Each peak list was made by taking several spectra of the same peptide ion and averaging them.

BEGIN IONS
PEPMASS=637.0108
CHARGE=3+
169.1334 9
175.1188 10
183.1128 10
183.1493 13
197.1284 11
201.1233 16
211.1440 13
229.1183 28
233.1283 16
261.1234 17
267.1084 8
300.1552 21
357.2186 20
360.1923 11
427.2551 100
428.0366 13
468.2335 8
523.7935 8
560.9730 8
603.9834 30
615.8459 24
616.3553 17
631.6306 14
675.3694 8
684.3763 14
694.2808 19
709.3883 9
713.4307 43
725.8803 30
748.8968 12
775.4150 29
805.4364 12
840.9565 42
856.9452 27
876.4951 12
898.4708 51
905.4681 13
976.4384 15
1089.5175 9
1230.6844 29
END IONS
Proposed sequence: LDAIEHPEKYPNLTIR (confidence 99%)
Modified residues: none
Formula: C86H137N23O26
Monoisotopic mass: 1908.0105 Da
Intensity explained: 51%
Bonds covered: 9 of 15
Taxon: Escherichia coli
Matched peaks:
175.1188  y1
201.1233  a2
229.1183  b2
233.1283  int YP-CO
261.1234  int YP
267.1084  int EH
300.1552  b3
357.2186  y6²⁺
560.9730  y14³⁺
615.8459  y10²⁺
616.3553  y10²⁺ M+1
675.3694  y11-H2O²⁺
684.3763  y11²⁺
713.4307  y6
748.8968  y12²⁺
805.4364  y13²⁺
840.9565  y14²⁺
876.4951  y7
898.4708  y15²⁺
1230.6844  y10

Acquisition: The sample was sourced from Escherichia coli. Note that fragmentation was by HCD.